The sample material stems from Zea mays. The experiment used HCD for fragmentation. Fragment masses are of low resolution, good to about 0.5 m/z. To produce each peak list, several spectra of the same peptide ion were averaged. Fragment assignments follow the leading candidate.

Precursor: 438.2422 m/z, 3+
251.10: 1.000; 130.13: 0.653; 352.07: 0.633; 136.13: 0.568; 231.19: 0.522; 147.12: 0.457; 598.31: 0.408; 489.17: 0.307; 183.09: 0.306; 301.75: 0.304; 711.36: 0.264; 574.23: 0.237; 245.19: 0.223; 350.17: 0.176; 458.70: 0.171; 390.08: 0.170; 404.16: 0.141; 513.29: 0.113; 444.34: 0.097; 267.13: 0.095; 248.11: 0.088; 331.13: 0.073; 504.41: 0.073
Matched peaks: 147.12 = y1 | 598.31 = y5 | 711.36 = y6 | 251.10 = b2 | 350.17 = b3 | 301.75 = b5^2 | 458.70 = b8^2 | 267.13 = y2-17
Candidate sequences:
1) LHVDHLNSLHK (prob. 99%)
Elemental formula: C58H93N19O16 | Monoisotopic mass: 1311.7048 Da | Bond coverage: 6 of 10